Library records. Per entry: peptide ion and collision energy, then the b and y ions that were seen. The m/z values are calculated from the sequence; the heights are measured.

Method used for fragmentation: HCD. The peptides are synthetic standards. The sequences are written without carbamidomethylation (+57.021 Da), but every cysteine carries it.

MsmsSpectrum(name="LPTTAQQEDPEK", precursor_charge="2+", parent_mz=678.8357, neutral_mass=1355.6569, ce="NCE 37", Mz=np.array([147.113, 211.144, 276.155, 312.192, 373.208, 413.239, 484.277, 488.235, 612.335, 617.278, 622.294, 745.336, 873.395, 944.432, 984.463, 1045.480, 1146.527, 1243.580]), RelativeIntensity=np.array([16, 15, 9, 4, 100, 2, 2, 15, 3, 11, 10, 12, 10, 20, 3, 26, 25, 5]), assignment=["y1", "b2", "y2", "b3", "y3", "b4", "b5", "y4", "b6", "y5", "y11++", "y6", "y7", "y8", "b9", "y9", "y10", "y11"])

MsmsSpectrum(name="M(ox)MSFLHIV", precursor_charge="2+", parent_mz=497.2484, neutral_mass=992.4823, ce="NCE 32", Mz=np.array([118.086, 231.170, 279.083, 368.229, 382.167, 481.313, 626.268, 628.382, 715.414, 763.327, 846.454]), RelativeIntensity=np.array([24, 48, 61, 100, 52, 42, 45, 33, 85, 30, 18]), assignment=["y1", "y2", "b2", "y3", "b6++", "y4", "b5", "y5", "y6", "b6", "y7"])

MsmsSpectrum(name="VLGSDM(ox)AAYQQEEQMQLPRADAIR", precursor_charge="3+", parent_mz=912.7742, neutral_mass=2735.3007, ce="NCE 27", Mz=np.array([175.119, 213.160, 270.181, 357.213, 359.240, 399.733, 456.275, 472.240, 520.304, 585.824, 649.854, 690.313, 714.375, 761.350, 778.896, 798.458, 842.925, 906.955, 924.413, 988.486, 1024.005, 1052.472, 1059.523, 1133.041, 1190.555, 1234.071, 1262.581, 1319.123]), RelativeIntensity=np.array([10, 42, 15, 6, 28, 15, 10, 13, 6, 3, 10, 3, 15, 4, 13, 3, 34, 51, 7, 91, 64, 3, 48, 31, 25, 15, 100, 6]), assignment=["y1", "b2", "b3", "b4", "y3", "y7++", "y8++", "b5", "y9++", "y10++", "y11++", "b7", "y12++", "b8", "y13++", "y7", "y14++", "y15++", "b9", "y16++", "y17++", "b10", "y18++", "y19++", "y20++", "y21++", "y22++", "y23++"])

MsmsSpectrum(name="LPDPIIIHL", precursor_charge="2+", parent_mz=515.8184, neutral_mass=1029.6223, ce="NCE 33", Mz=np.array([132.102, 211.144, 269.161, 326.171, 353.237, 382.245, 410.750, 423.224, 450.271, 459.276, 495.329, 536.308, 608.413, 649.392, 705.466, 762.476, 820.493, 899.535, 917.545]), RelativeIntensity=np.array([2, 20, 69, 28, 63, 28, 4, 11, 3, 46, 21, 18, 11, 21, 100, 5, 29, 1, 13]), assignment=["y1", "b2", "y2", "b3", "y6++", "y3", "y7++", "b4", "b8++", "y8++", "y4", "b5", "y5", "b6", "y6", "b7", "y7", "b8", "y8"])

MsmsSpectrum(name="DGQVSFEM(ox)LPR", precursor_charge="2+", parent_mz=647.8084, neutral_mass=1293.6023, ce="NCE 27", Mz=np.array([173.056, 175.119, 272.172, 301.114, 385.256, 400.183, 487.215, 497.755, 532.291, 561.784, 661.334, 808.402, 895.434, 994.503]), RelativeIntensity=np.array([7, 3, 15, 56, 4, 14, 4, 2, 6, 3, 14, 26, 100, 30]), assignment=["b2", "y1", "y2", "b3", "y3", "b4", "b5", "y8++", "y4", "y9++", "y5", "y6", "y7", "y8"])

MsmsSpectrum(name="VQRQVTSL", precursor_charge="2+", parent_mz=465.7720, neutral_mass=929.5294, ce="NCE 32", Mz=np.array([132.102, 219.134, 228.134, 256.651, 306.185, 320.182, 356.709, 384.235, 400.225, 512.294, 611.362, 703.410, 712.410, 799.442, 831.468]), RelativeIntensity=np.array([58, 100, 14, 17, 7, 7, 10, 26, 5, 61, 79, 40, 66, 33, 29]), assignment=["y1", "y2", "b2", "b4++", "b5++", "y3", "b6++", "b3", "b7++", "b4", "b5", "y6", "b6", "b7", "y7"])

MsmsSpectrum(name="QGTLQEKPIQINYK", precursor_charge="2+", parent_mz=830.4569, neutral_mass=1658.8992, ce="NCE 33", Mz=np.array([147.113, 186.087, 287.135, 310.176, 400.219, 424.219, 528.278, 537.303, 657.320, 665.362, 687.393, 737.917, 766.428, 778.446, 785.415, 875.499, 995.552, 1003.594, 1123.611, 1132.636, 1236.695, 1260.695, 1373.779]), RelativeIntensity=np.array([25, 13, 20, 42, 18, 48, 3, 22, 7, 19, 7, 6, 6, 4, 7, 100, 8, 34, 3, 31, 3, 12, 8]), assignment=["y1", "b2", "b3", "y2", "b4", "y3", "b5", "y4", "b6", "y5", "y11++", "y12++", "y13++", "y6", "b7", "y7", "b9", "y8", "b10", "y9", "b11", "y10", "y11"])

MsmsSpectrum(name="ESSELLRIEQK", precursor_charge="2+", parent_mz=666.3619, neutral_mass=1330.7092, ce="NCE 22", Mz=np.array([147.113, 275.171, 404.214, 517.298, 558.325, 593.309, 601.841, 659.325, 673.399, 786.483, 815.426, 928.510, 1057.552, 1115.642, 1185.611]), RelativeIntensity=np.array([23, 64, 9, 9, 18, 5, 41, 9, 9, 32, 9, 9, 100, 5, 32]), assignment=["y1", "y2", "y3", "y4", "y9++", "b10++", "y10++", "b6", "y5", "y6", "b7", "b8", "b9", "y9", "b10"])

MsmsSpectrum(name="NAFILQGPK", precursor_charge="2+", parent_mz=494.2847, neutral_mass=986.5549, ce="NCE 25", Mz=np.array([186.087, 244.166, 301.187, 328.211, 333.156, 401.745, 429.246, 437.263, 446.240, 542.330, 559.324, 655.414, 802.482, 873.519]), RelativeIntensity=np.array([70, 3, 18, 3, 54, 13, 12, 4, 7, 53, 2, 69, 100, 5]), assignment=["b2", "y2", "y3", "y6++", "b3", "y7++", "y4", "y8++", "b4", "y5", "b5", "y6", "y7", "y8"])